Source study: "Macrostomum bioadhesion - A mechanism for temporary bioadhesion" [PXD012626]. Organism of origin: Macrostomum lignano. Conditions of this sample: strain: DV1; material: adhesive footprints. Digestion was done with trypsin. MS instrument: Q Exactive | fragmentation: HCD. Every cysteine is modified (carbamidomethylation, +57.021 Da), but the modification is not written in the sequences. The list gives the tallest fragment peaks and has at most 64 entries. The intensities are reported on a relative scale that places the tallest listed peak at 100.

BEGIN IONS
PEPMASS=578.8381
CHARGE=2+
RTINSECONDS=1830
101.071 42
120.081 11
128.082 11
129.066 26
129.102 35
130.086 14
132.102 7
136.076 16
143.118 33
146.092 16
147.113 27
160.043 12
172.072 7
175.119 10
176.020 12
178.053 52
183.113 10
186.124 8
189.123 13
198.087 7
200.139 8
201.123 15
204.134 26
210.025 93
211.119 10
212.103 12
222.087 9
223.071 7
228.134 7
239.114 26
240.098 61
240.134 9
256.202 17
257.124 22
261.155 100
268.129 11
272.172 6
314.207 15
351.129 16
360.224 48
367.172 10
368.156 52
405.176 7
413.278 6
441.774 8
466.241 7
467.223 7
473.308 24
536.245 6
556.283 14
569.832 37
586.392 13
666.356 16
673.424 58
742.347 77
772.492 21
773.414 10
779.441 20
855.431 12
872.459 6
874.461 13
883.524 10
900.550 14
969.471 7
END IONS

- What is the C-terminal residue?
  It is lysine (K).

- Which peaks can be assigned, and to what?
  147.11 y1 +K
204.13 y2 +G
261.16 y3 +G
360.22 y4 +V
473.31 y5 +L
586.39 y6 +L
673.42 y7 +S
772.49 y8 +V
900.55 y9 +Q
257.12 b2 +QQ
129.10 y1-18
130.09 y1-17
186.12 y2-18
883.52 y9-17
441.77 y9-18^2
239.11 b2-18
240.10 b2-17
367.17 b3-18
368.16 b3-17
466.24 b4-18
467.22 b4-17
666.36 b6-18
779.44 b7-18
101.07 a1
569.83 parent-18^2
183.11 SL-18 internal
200.14 QV-28 internal
201.12 SL internal
228.13 QV internal
314.21 SLL internal
413.28 VSLL internal

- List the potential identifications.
  QQQVSLLVGGK (very strong)

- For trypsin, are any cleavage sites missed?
  No, none.